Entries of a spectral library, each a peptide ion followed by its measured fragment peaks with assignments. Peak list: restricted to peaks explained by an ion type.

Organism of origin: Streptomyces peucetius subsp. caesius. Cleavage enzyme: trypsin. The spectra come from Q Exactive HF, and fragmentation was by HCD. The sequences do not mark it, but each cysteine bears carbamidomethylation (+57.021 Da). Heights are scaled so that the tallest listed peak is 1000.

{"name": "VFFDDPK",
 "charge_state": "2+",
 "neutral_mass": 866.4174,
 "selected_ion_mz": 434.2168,
 "mz": [120.081,244.166,72.081,219.149,70.066,129.102,147.113,226.155,621.287,84.081,247.144,378.127,267.150,130.086,768.364,359.192,101.107,263.104,295.145,474.217],
 "rel_int": [1000,715,636,429,260,214,127,121,107,101,93,78,44,31,23,23,22,20,19,15],
 "annotation": ["immonium F","y2","immonium V","a2","immonium P","y1-H2O","y1","y2-H2O","y5","immonium K-NH3","b2","internal FDD","internal FF-CO","y1-NH3","y6","y3","immonium K","internal FD","internal FF","y4"]}
Assignment confidence: 0.99

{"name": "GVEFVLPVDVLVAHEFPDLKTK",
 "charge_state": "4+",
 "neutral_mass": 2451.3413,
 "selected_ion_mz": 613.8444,
 "mz": [312.155,701.420,286.140,248.161,489.340,411.222,1185.625,1114.591,806.438,328.187,848.483,524.310,904.502,433.209,977.526,603.338,230.150,326.172,532.275,427.257,1284.696,376.256,856.478,454.268,831.450,699.894,557.801,855.973,338.146,960.514,699.390,504.282,425.241,623.377,314.173,645.359,961.034,749.427,593.315,748.925,604.358,405.213],
 "rel_int": [1000,701,611,609,559,522,502,490,479,399,394,384,375,345,338,335,292,270,247,247,232,232,224,212,205,201,196,192,185,181,180,174,173,164,146,134,124,121,117,114,114,111],
 "annotation": ["internal PVD","y6","b3","y2","y4","internal PVDV","y10","y9","y14++","internal DVL","y7","internal PVDVL","y16++","b4","y8","y16+++","y2-H2O","internal PDL","b5","internal VDVL","y11","y3","y15++ isotope","internal PDLK","y7-NH3","y12++ isotope","y9++","y15++","internal AHE","y8-NH3","y12++","a5","internal LPVD","internal PVDVLV","internal VDV","b6","y17++","y13++ isotope","y10++","y13++","y5","a4"]}
Assignment confidence: 0.99

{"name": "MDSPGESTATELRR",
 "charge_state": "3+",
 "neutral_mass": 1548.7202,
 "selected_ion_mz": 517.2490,
 "mz": [652.335,608.817,175.119,560.292,247.075,709.850,467.260,406.215,219.080,531.781,158.092,700.843,157.097,155.082,334.107,728.408,284.125,185.093,643.331,127.087,551.284,112.087,444.307,222.656,600.304,829.448,357.141,371.154],
 "rel_int": [1000,922,870,662,445,387,315,283,270,202,155,137,132,130,127,120,112,102,102,98,96,93,70,64,64,60,57,51],
 "annotation": ["y12++","y11++","y1","y10++","b2","y13++","y8++","y11+++","a2","y9++","y1-NH3","y13-H2O++","internal SP-CO","internal PG","b3","y6-NH3","internal PGE","internal SP","y12-H2O++","internal PG-CO","y10-H2O++","immonium R-NH3","y3","y3++","y11-NH3++","y7-NH3","internal DSPG","internal SPGE"]}
Assignment confidence: 0.99